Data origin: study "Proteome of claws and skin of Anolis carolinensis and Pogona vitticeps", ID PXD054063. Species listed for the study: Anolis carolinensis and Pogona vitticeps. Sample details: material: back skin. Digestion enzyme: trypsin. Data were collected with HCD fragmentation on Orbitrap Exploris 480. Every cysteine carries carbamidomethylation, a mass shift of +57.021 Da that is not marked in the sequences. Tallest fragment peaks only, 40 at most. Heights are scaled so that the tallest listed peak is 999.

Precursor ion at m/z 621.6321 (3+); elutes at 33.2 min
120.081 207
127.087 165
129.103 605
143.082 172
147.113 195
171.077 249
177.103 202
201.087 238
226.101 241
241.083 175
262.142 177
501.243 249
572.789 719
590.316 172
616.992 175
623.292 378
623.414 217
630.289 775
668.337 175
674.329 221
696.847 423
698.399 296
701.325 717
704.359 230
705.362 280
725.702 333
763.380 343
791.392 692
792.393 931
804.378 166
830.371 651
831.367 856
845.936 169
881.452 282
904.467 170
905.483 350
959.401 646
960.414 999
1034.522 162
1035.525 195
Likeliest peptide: RQSEEAEELSNTNLS(+27.99)K, probability 0.85
Formula: C74H123N23O33; Precursor error: +4.9 ppm; Matched intensity: 35%; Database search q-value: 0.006; Neutral mass: 1861.874 Da; Residues whose order the peaks leave open: R1-E4, T12-L14
Ion assignments: 147.11 y1, 262.14 y2, 590.32 y5, 704.36 y6, 791.39 y7, 501.24 b4, 630.29 b5, 701.33 b6, 830.37 b7, 959.40 b8, 129.10 y1-H2O